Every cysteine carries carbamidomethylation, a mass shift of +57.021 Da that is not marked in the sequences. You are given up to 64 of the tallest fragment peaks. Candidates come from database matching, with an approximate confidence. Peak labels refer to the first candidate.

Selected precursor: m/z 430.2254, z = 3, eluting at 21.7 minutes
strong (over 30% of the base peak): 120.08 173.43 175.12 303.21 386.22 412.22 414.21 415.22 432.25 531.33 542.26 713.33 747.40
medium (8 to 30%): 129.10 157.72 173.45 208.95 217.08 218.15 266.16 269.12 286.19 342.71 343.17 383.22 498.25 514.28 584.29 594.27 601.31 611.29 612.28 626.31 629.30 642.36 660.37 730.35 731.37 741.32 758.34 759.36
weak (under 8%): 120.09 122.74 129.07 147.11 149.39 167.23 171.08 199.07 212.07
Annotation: 175.12 y1 +R, 303.21 y2 +K, 432.25 y3 +E, 531.33 y4 +V, 266.16 y4(2+), 660.37 y5 +E, 747.40 y6 +S, 343.17 b3 +REG, 414.21 b4 +A, 542.26 b5 +Q, 629.30 b6 +S, 758.34 b7 +E, 286.19 y2-NH3, 642.36 y5-H2O, 269.12 b2-NH3, 611.29 b6-H2O, 612.28 b6-NH3, 741.32 b7-NH3, 386.22 a4, 601.31 a6, 730.35 a7, 129.07 internal GA, 199.07 internal SE-H2O, 217.08 internal SE
Call: REGAQSEVEKR, 0.99
PTMs: none
Error: +1.0 ppm
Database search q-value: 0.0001
Protein: ATPase family gene 2 protein homolog A (Afg2a, Q3UMC0)
Protein positions: 462-472
Protein's organism: Mus musculus
Observed mass: 1287.654 Da

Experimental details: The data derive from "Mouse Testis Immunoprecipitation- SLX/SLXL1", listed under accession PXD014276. Sample organism: Mus musculus. The sample: material: testis lysate; treatment: SLX/SLXL1 antibody immunoprecipitation. Digestion protease: trypsin. Which fragmentation method? HCD.